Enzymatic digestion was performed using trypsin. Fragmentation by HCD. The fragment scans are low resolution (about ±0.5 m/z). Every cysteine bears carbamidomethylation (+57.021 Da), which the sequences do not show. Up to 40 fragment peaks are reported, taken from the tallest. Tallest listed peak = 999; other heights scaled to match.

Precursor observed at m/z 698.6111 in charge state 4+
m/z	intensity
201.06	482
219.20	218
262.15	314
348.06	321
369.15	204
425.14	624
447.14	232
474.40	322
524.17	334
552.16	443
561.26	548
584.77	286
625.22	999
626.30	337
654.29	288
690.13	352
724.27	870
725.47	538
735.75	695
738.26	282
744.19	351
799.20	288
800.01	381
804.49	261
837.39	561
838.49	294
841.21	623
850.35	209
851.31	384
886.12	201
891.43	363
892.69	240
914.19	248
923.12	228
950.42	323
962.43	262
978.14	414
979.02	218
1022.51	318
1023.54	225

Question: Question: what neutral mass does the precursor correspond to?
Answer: In daltons, 2790.415, from (m/z − 1.00728) × 4.

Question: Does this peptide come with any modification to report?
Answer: No modification to report.

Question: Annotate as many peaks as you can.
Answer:
y(2) +DK: 262.15
y(3) +Y: 425.14
y(4) +V: 524.17
y(5) +T: 625.22
y(6) +V: 724.27
y(7) +L: 837.39
y(9) +GQ: 1022.51
y(19)^3+: 738.26
b(2) +SL: 201.06
b(11)^2+: 654.29
b(12)^2+ +Y: 735.75
b(13)^2+ +Q: 799.20
b(16)^2+ +TAG: 914.19
b(17)^2+ +Q: 978.14
b(18)^3+ +L: 690.13
b(5)-H2O: 561.26
y(15)^2+ or b(14)^2+: 850.35
y(5) isotope: 626.30
y(7) isotope: 838.49
y(9) isotope: 1023.54

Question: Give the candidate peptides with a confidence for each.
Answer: SLYSKDELRDVYQTAGQLVTVYDK [0.99]

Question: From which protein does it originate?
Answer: Uncharacterized protein YhfF (yhfF, O07604), residues 39 to 62.